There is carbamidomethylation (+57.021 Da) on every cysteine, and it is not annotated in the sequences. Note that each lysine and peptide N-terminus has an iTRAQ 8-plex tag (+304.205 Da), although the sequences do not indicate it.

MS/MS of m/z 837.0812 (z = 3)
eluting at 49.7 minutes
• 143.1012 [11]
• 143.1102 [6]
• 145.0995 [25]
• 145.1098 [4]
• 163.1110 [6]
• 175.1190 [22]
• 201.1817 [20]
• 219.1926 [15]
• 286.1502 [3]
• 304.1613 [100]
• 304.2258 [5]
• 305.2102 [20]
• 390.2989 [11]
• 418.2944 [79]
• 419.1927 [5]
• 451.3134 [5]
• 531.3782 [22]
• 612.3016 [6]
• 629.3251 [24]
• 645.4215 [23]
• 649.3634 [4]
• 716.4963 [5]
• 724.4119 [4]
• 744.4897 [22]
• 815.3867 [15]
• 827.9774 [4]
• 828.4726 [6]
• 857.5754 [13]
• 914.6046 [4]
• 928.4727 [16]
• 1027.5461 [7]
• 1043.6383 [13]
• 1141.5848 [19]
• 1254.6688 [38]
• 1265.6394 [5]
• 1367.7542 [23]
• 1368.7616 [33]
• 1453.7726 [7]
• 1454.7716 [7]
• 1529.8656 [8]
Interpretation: no peptide assigned

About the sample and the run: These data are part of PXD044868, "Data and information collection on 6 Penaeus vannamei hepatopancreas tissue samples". Sample species: Penaeus vannamei. Sample conditions: material: hepatopancreas; treatment: white spot syndrome virus infection; time: 12 h post infection. Proteins were cut into peptides with trypsin. Instrument = Q Exactive HF.